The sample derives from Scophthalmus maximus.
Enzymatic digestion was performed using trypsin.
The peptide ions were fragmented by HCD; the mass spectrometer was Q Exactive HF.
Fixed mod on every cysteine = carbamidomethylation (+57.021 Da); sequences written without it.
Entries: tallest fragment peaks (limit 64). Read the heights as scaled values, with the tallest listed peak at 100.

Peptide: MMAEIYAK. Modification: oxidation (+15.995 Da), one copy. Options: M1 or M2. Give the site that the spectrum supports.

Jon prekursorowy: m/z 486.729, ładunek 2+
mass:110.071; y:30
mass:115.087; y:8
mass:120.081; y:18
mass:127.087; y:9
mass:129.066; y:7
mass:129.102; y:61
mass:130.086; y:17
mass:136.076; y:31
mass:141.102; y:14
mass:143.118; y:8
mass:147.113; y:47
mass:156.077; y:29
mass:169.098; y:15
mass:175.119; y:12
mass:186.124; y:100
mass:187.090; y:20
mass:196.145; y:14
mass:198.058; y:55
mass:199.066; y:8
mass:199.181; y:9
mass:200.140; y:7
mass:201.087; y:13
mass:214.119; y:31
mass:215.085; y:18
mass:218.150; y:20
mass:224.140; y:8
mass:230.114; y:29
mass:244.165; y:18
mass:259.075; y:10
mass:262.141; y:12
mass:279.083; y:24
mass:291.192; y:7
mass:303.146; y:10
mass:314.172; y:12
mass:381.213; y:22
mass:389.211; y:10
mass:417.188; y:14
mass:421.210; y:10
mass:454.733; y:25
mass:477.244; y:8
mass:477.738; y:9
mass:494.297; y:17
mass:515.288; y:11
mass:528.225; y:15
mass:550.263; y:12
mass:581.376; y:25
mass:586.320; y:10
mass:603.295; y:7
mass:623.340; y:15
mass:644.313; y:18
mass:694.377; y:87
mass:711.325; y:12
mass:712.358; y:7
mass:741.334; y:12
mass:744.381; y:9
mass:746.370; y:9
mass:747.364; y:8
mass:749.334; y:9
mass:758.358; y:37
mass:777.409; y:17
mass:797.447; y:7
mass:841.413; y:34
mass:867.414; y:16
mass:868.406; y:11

The modification resides on M2; written in full, MM[Oxidation]AEIYAK. Compatible with y7++ at 421.210 and y7 at 841.413: M2. Not compatible: M1.

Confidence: 95%
What each peak is: 147.113 y1; 218.150 y2; 381.213 y3; 494.297 y4; 623.340 y5; 694.377 y6; 841.413 y7; 421.210 y7++; 279.083 b2; 129.102 y1-H2O; 130.086 y1-NH3; 200.140 y2-H2O; 777.409 y7-CH4SO; 389.211 y7-CH4SO++; 215.085 b2-CH4SO; 454.733 precursor-CH4SO++; 314.172 internal AEI; 136.076 imm Y